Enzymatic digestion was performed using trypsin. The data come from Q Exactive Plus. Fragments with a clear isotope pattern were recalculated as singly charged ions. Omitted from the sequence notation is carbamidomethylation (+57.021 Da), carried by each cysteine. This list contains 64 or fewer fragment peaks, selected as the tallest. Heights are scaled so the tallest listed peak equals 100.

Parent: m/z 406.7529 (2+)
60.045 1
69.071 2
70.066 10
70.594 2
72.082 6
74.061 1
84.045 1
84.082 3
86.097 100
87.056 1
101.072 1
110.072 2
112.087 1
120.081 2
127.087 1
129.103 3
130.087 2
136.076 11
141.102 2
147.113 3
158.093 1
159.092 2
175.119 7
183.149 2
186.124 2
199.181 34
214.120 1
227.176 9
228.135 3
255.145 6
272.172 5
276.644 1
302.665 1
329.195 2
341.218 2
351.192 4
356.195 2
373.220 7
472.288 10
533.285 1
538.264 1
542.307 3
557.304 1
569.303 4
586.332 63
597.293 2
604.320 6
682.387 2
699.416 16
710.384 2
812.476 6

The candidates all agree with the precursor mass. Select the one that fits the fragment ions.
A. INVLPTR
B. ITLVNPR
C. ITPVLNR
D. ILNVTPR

D, peptide ILNVTPR. Match counts for b and y ions: 4 for A, 3 for B, 2 for C and 8 for D.

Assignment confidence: firm, 99%
Fragment assignments: 86.097 [immonium L/I]; 586.332 [y5+]; 199.181 [a2+]; 699.416 [y6+]; 70.066 [immonium P]; 472.288 [y4+]; 227.176 [b2+]; 373.220 [y3+]; 175.119 [y1+]; 255.145 [y2-NH3+]; 72.082 [immonium V]; 272.172 [y2+]; 569.303 [y5-NH3+]; 228.135 [y4-NH3++]; 341.218 [b3+]; 682.387 [y6-NH3+]; 186.124 [int. NV-CO]; 356.195 [y3-NH3+]; 74.061 [immonium T]; 87.056 [immonium N]; 158.093 [y1-NH3+]; 214.120 [int. NV]; 112.087 [immonium R-NH3]